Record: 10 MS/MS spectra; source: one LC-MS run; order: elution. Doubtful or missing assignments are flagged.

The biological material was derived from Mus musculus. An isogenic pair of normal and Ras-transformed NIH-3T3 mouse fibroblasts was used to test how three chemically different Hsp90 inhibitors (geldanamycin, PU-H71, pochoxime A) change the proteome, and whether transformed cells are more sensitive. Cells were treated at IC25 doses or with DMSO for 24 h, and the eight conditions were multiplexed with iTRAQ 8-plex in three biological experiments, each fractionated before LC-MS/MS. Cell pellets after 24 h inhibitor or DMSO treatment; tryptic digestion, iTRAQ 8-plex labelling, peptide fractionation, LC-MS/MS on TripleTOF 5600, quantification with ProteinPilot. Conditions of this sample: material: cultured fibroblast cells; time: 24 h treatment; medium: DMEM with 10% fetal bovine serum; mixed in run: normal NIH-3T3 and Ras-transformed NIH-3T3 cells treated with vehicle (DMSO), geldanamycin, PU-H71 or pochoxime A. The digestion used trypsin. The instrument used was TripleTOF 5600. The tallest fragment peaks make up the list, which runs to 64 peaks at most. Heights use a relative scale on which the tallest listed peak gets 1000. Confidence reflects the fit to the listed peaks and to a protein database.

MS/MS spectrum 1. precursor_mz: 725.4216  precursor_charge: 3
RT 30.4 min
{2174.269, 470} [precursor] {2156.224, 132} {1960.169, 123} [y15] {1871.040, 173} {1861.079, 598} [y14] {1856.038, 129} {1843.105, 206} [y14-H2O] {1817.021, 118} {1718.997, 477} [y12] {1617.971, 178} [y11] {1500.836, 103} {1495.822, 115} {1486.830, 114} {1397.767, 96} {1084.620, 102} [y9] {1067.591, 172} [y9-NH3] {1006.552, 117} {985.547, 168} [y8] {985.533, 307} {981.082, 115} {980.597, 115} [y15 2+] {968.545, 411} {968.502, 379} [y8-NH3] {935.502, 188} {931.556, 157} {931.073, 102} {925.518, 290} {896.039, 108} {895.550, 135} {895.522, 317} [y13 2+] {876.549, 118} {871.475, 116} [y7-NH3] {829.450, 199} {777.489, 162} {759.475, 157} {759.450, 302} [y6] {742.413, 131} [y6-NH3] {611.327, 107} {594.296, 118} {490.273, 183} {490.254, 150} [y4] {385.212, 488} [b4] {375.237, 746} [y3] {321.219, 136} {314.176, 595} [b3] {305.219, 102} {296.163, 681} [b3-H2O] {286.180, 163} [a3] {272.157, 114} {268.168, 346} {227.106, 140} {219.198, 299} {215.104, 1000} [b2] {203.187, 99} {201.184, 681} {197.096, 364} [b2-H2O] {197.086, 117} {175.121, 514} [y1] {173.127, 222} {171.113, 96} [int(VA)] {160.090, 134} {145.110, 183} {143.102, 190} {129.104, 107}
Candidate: (ac)-ATVAATTK(itraq8)VPEIRDVTR (very high)
Mass error: +2.6 ppm; Protein match: RuvB-like 2 (Ruvbl2, Q9WTM5); Observed mass: 2173.243 Da

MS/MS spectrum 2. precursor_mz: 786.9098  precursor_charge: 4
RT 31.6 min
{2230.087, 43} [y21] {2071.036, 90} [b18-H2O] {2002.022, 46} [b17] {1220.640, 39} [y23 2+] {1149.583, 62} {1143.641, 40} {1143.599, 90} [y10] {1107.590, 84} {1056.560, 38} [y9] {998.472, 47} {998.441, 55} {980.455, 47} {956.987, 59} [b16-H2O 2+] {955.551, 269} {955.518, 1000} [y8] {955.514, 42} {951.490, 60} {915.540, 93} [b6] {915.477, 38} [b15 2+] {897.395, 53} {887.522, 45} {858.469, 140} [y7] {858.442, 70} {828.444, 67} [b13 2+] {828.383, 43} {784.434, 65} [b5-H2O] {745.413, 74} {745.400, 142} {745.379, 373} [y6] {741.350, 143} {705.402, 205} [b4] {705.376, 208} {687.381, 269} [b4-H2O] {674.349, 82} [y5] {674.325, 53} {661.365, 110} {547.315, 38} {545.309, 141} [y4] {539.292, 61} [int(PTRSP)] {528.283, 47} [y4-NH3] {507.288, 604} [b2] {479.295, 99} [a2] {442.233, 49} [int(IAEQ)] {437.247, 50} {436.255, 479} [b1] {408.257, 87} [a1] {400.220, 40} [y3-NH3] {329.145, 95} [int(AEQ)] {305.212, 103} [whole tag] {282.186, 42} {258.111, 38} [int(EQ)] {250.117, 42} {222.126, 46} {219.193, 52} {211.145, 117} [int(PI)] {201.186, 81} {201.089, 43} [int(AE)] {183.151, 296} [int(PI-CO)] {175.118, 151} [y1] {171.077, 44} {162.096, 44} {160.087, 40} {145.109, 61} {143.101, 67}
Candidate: (itraq8)-MAPTPIPTRSPSDSSTASTPIAEQIER (very high)
Mass error: +0.8 ppm; Protein match: Drebrin (Dbn1, Q9QXS6); Observed mass: 3143.610 Da

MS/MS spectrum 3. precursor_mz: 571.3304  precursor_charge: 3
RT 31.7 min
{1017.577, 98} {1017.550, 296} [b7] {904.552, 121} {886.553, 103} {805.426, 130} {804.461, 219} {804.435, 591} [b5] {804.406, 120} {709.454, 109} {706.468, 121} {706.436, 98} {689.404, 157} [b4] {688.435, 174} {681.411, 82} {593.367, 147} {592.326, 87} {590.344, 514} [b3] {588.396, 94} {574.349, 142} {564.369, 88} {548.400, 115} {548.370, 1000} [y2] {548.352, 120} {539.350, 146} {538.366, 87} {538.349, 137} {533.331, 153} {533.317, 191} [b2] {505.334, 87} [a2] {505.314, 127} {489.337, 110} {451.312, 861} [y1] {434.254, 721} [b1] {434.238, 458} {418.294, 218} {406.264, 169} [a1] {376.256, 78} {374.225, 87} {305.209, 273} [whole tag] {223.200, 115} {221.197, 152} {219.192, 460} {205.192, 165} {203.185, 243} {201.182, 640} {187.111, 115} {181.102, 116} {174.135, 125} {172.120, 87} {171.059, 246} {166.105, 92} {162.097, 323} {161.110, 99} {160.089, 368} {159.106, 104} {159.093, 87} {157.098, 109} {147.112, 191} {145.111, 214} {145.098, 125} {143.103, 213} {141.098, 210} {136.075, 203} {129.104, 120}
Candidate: (itraq8)-EVGVDVNFPK(itraq8) (very high)
Mass error: -4.2 ppm; Protein match: AHNAK nucleoprotein (Ahnak, E9Q616); Observed mass: 1710.969 Da

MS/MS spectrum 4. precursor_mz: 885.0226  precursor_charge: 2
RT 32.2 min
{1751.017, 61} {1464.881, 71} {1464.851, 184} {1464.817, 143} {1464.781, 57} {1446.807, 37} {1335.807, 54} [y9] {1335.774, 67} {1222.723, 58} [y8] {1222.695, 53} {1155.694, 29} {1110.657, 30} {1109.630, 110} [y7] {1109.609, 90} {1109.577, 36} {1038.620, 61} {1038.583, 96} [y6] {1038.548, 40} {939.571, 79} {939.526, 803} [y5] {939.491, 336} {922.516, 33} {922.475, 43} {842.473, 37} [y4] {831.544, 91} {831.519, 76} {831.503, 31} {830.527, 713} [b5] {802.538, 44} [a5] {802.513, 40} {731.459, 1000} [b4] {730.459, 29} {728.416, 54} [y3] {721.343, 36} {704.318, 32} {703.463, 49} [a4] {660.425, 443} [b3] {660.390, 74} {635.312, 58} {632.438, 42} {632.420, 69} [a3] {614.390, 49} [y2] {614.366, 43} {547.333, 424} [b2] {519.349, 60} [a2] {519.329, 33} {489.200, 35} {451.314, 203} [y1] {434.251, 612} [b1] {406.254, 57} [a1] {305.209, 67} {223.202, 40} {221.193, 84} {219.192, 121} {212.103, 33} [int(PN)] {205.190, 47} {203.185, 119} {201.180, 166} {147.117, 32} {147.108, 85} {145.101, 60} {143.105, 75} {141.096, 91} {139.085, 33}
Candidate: (itraq8)-ELLAVPNNYK(itraq8) (very high)
Mass error: -2.1 ppm; Protein match: Phosphoserine aminotransferase (Psat1, Q99K85); Observed mass: 1768.031 Da

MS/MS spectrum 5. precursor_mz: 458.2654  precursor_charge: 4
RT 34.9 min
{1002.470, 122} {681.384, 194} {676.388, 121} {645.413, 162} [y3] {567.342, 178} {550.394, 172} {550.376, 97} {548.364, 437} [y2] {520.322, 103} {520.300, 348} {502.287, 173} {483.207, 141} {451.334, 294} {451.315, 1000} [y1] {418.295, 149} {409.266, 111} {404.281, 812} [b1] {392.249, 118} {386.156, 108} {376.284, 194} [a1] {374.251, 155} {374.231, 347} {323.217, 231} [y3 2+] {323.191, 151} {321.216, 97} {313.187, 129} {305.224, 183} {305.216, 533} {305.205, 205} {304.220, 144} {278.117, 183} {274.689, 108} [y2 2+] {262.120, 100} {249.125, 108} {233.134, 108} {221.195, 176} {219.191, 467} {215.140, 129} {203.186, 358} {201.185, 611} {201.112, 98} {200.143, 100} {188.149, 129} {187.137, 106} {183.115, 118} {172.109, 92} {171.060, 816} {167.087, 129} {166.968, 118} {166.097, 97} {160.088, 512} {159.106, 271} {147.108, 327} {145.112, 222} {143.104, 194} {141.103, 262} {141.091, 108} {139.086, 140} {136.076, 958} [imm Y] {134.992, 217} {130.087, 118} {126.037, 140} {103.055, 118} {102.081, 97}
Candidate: (itraq8)-VFQVDYEPPK(itraq8) (low); alternatively (itraq8)-VYNIEFNPPK(itraq8) via the M+1 peak (very low)
The fragments do not clearly separate these candidates.
Observed mass: 1829.032 Da

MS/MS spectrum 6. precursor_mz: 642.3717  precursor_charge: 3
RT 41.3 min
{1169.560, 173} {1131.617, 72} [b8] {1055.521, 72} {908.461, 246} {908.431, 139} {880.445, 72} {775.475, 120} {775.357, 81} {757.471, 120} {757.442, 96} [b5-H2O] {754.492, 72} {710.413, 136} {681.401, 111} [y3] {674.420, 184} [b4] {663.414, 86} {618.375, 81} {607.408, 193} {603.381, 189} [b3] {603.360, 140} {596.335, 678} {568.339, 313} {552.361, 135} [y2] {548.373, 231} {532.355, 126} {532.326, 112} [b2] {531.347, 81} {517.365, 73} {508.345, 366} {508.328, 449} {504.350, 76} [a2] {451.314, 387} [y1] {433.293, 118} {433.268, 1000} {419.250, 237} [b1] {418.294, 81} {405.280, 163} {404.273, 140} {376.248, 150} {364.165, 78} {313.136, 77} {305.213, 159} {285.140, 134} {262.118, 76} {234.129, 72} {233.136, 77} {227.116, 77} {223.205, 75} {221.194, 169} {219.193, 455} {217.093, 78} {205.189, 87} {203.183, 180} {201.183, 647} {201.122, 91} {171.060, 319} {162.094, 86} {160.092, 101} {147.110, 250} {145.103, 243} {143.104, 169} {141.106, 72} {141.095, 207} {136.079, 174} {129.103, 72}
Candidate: (itraq8)-NLAATLQDIETK(itraq8) (high)
Mass error: -8.2 ppm; Protein match: Pleckstrin homology-like domain family B member 1 (Phldb1, Q6PDH0); Observed mass: 1924.093 Da

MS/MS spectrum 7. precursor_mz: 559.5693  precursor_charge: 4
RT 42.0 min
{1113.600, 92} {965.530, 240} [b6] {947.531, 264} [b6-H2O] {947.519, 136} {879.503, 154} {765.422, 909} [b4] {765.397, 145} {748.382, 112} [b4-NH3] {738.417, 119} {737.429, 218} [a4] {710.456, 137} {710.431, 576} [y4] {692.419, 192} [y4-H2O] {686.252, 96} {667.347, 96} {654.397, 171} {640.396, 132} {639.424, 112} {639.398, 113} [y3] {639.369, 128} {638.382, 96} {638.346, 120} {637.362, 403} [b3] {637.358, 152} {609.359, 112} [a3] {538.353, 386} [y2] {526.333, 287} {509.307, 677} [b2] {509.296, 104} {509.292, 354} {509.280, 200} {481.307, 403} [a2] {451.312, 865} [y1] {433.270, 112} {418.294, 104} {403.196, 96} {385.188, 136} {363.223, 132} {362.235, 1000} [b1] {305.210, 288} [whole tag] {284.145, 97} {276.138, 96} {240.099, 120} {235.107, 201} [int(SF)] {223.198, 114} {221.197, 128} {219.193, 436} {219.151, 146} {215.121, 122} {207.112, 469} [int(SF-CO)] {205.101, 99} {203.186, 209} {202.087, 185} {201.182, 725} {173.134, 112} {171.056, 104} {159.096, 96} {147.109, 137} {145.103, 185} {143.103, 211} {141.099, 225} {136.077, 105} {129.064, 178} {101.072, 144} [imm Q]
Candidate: (itraq8)-GFQQISFVNSIATSK(itraq8) (very high)
Mass error: -1.8 ppm; Protein match: DNA topoisomerase 2-alpha (Top2a, Q01320); Observed mass: 2234.248 Da

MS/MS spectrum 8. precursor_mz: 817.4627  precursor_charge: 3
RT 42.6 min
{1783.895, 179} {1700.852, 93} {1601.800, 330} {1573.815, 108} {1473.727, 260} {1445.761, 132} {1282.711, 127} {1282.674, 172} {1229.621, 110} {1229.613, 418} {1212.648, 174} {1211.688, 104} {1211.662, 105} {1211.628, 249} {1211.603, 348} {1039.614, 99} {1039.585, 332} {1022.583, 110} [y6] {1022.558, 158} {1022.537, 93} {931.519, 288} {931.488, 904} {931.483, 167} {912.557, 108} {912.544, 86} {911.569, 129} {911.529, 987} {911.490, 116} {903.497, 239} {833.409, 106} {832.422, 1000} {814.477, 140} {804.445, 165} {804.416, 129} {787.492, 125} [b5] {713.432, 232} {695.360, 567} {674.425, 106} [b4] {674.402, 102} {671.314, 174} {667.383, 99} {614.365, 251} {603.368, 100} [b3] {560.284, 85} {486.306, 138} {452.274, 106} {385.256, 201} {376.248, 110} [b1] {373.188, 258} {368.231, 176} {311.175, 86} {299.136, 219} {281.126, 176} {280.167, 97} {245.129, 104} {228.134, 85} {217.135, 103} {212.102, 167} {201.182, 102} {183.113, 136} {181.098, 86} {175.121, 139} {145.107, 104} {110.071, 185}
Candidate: (itraq8)-ALNALNNLSVNVENQTK(itraq8) (high)
Mass error: -3.6 ppm; Protein match: Armadillo repeat-containing protein 10 (Armc10, Q9D0L7); Observed mass: 2449.366 Da

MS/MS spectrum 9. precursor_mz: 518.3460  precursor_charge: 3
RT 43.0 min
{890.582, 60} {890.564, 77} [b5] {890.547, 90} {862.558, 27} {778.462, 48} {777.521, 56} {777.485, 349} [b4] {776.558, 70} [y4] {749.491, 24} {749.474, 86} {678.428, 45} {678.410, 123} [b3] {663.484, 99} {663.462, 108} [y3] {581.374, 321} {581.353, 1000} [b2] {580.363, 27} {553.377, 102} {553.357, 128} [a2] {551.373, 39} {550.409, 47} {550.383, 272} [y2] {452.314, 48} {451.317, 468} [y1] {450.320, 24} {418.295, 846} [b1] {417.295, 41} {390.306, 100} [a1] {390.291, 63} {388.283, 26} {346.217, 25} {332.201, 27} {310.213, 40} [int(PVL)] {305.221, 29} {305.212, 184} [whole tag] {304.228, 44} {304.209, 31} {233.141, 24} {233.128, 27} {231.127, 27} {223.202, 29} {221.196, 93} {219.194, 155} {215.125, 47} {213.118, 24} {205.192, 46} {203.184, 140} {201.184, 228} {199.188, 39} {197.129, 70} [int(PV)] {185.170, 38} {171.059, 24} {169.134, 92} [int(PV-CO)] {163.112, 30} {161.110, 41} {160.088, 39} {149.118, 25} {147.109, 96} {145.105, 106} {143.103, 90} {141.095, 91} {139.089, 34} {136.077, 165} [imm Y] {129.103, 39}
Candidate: (itraq8)-LYPVLLVK(itraq8) (very high)
Mass error: -3.3 ppm; Protein match: Large ribosomal subunit protein mL55 (Mrpl55, Q9CZ83); Observed mass: 1552.016 Da

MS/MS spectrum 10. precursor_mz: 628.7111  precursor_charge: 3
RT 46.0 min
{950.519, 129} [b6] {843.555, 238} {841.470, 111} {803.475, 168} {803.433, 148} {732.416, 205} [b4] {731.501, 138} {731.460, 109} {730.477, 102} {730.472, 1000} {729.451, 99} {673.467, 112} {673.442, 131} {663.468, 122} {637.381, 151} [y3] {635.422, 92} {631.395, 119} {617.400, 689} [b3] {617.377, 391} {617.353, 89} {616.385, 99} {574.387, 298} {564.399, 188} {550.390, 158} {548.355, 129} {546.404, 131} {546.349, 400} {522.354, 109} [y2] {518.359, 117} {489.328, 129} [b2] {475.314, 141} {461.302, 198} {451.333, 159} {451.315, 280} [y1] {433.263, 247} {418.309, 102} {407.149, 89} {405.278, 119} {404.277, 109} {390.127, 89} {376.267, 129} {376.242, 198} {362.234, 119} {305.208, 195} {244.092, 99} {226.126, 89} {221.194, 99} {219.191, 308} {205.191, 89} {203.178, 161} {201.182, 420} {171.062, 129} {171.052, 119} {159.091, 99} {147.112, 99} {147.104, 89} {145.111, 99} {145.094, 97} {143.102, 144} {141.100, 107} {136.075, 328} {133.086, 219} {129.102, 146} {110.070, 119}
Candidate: (itraq8)-ALQDAFLAIDAK(itraq8) (high)
Mass error: +7.3 ppm; Protein match: Protein phosphatase 1G (Ppm1g, Q61074); Observed mass: 1883.111 Da